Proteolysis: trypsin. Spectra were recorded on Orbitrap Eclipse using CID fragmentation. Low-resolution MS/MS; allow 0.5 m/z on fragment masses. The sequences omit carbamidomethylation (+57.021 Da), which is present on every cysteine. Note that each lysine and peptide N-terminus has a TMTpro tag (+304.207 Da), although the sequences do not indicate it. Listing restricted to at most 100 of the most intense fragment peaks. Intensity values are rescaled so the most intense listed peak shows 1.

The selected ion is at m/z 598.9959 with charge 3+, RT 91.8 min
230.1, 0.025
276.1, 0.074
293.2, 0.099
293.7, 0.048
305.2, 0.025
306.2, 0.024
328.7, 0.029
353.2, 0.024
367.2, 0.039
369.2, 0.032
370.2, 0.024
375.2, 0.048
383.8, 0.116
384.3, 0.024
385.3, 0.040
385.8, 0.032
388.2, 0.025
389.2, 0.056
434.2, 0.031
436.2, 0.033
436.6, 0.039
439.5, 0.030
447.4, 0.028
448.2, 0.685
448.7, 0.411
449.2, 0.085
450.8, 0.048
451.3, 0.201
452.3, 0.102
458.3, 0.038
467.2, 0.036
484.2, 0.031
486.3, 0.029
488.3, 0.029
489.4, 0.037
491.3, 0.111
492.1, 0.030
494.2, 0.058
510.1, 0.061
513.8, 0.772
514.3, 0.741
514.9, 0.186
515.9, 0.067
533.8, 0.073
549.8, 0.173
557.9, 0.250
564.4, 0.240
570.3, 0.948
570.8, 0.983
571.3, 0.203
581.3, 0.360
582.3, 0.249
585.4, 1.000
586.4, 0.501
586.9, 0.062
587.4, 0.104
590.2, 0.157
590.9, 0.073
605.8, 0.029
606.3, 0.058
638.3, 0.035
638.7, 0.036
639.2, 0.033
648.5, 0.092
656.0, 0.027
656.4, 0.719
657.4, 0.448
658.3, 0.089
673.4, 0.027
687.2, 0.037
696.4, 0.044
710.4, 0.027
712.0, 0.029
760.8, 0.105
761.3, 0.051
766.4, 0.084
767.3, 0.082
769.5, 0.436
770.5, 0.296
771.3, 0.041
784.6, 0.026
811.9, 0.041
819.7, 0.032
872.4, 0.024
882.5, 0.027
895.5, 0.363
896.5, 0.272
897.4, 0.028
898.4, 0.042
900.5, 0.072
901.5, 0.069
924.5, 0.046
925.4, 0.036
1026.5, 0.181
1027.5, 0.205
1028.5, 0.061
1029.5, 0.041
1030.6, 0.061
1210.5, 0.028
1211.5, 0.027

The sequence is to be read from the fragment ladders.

Given a precursor m/z of 598.9959 and a charge of 3+, the neutral mass equals 1793.966 Da.

Reading the y ions from the C-terminus, with water plus a proton (19.018) as the start:
y2 276.1: +257.1 = tentatively A + W, or C(+57.02) + P, or E + Q, or R + T, order unknown
y3 375.2: +99.1 = V
y4 488.3: +113.1 = L/I
y5 585.4: +97.1 = P
y6 656.4: +71.0 = A
y7 769.5: +113.1 = L/I
y8 900.5: +131.0 = M
What remains between the final y ion and the whole peptide (MH+)? 894.5 = an unresolved gap

Reading the b ions from the N-terminus, with a proton (1.007) as the start:
b? 491.3: +490.3 = tentatively W, or A + D, or E + G, or S + V, after taking off the terminal +304.21, order unknown
b? 638.3: +147.0 = F
b? 766.4: +128.1 = Q
b? 895.5: +129.1 = E
b? 1026.5: +131.0 = M
b? 1210.5: +184.0 = tentatively A + L/I, or P + S, order unknown

Reading, N- to C-terminus: {490.3}FQEMLAPLV{257.1} (unresolved stretches are given as masses). L = Leu or Ile.

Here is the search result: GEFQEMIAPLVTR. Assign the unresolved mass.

- [TMTpro]-GE: calculated 490.271, observed 490.3
- TR: calculated 257.149, observed 257.1
The whole peptide comes to 1793.967 Da, against 1793.966 measured.

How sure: 99%
Fragment annotation: 276.1: y(2), 293.2: y(5)++, 328.7: y(6)++, 375.2: y(3), 383.8: b(4)++, 385.3: y(7)++, 450.8: y(8)++, 488.3: y(4), 491.3: b(2), 492.1: b(2) 13C, 513.8: b(6)++, 570.8: b(7)++, 585.4: y(5), 586.4: y(5) 13C, 605.8: b(8)++, 638.3: b(3), 656.4: y(6), 760.8: b(11)++, 766.4: b(4), 769.5: y(7), 895.5: b(5), 900.5: y(8), 1026.5: b(6), 1210.5: b(8)